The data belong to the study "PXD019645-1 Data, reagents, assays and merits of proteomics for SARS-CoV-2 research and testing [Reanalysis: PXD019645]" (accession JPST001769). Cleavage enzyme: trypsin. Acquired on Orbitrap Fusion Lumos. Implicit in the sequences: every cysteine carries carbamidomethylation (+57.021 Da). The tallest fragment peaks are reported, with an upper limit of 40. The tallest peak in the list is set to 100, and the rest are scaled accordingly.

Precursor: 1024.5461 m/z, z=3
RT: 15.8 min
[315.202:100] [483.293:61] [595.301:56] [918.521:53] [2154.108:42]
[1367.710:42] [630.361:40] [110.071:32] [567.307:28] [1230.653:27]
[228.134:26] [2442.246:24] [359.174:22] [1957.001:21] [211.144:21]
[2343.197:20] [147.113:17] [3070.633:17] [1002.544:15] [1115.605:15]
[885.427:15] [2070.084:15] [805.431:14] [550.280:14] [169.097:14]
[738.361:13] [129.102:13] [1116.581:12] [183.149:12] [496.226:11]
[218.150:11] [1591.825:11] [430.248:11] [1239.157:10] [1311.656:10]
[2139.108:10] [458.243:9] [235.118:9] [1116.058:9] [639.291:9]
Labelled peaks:
147.113	y1
218.150	y2
315.202	y3
483.293	y5
630.361	y6
1002.544	y9
1230.653	y11
1367.710	y12
2154.108	y20
1239.157	y23(2+)
228.134	b3
359.174	b4
458.243	b5
595.301	b6
805.431	b8
918.521	b9
1591.825	b16
1957.001	b19
2070.084	b20
2343.197	b22
2442.246	b23
129.102	a2
430.248	a5
567.307	a6
169.097	internal PA
183.149	internal PL-28
211.144	internal PL
235.118	internal HP
110.071	imm H
Suggested sequence: GVAMVHPLLPGSSTIMIHDLCLVFPAPAK
Reliability: 99%
Other possibilities: nothing close
PTMs: only the fixed ones
Calculated mass: 3070.6170 Da
Precursor error: -0.2 ppm
Bond coverage: 17 of 28
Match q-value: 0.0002
Order not shown by the fragments: G1-A3, P7-L8, P10-M16, C21-L22, P25-A26